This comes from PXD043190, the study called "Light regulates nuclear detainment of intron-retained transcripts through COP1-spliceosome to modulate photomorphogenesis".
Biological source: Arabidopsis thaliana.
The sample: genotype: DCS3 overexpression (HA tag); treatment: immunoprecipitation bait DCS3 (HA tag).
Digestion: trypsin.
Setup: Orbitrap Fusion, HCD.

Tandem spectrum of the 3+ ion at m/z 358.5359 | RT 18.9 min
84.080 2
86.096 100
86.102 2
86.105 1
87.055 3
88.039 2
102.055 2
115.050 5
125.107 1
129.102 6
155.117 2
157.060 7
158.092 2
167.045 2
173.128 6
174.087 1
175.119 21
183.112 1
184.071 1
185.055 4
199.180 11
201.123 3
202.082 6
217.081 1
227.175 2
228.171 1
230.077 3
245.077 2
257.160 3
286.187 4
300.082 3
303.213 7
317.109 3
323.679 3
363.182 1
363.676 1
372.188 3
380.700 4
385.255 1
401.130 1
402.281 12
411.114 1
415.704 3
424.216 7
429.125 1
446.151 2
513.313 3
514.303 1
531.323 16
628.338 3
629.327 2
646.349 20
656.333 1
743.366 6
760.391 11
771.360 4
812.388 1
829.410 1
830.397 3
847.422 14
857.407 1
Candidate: ILSNDEVKR (0.99)
Modified residues: none
Formula: C45H80N14O16
Intensity explained: 87%
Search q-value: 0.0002
Observed mass: 1072.586 Da
Residues whose order the peaks leave open: none
Labelled peaks:
84.080 K-NH3 immonium
86.096 L/I immonium
87.055 N immonium
88.039 D immonium
102.055 E immonium
158.092 y1-NH3
173.128 internal LS-CO
174.087 internal SN-CO
175.119 y1
183.112 internal LS-H2O
184.071 internal SN-H2O
199.180 a2
201.123 internal LS
202.082 internal SN
217.081 internal DE-CO
227.175 b2
228.171 internal VK
230.077 internal ND
245.077 internal DE
257.160 y4-H2O++
286.187 y2-NH3
303.213 y2
317.109 internal SND
323.679 y5++
372.188 y6-NH3++
380.700 y6++
385.255 y3-NH3
402.281 y3
415.704 y7-NH3++
424.216 y7++
446.151 internal SNDE
513.313 y4-H2O
531.323 y4
628.338 y5-H2O
629.327 y5-NH3
646.349 y5
743.366 y6-NH3
760.391 y6
829.410 y7-H2O
830.397 y7-NH3
847.422 y7